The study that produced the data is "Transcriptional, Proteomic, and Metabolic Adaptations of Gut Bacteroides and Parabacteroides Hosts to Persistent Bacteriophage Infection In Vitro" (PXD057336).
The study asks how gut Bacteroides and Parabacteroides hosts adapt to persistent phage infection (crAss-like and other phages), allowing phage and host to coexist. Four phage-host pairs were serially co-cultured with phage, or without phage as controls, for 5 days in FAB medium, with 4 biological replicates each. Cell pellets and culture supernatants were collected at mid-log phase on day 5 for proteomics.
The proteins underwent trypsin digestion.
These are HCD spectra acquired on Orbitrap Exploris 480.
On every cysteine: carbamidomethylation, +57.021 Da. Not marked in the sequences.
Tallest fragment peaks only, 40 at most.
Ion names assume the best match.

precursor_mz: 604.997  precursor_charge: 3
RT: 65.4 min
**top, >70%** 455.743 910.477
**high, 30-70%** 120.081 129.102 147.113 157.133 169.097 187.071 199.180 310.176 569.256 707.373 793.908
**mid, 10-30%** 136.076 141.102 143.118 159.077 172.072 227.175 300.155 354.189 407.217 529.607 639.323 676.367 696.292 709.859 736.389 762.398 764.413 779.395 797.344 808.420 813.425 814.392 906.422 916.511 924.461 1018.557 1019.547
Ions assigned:
* 147.113 = y(1) +K
* 310.176 = y(2) +Y
* 707.373 = y(6)
* 354.189 = y(6)^2
* 808.420 = y(7) +T
* 1018.557 = y(9) +PL
* 709.859 = y(13)^2
* 793.908 = y(15)^2 +PA
* 529.607 = y(15)^3
* 227.175 = b(2) +LL
* 129.102 = y(1)-18
* 199.180 = a(2)
* 569.256 = PAVGDE internal
* 136.076 = Imm-Y
Hits: {"LLPAVGDEPLTPGKDYK": 0.90}
PTMs: none
Chemical formula: C83H133N19O26
Bond coverage: 7 of 16
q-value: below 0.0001
Observed mass: 1811.969 Da
Order taken from the database: P3-A4, V5-E8, P9-L10, P12-D15
Probably mixed in: DALPHWELTK, charge 2, m/z 605.32; its peaks: b(2) 187.071, b(3) 300.155, y(5) 676.367, y(6) 813.425, y(7) 910.477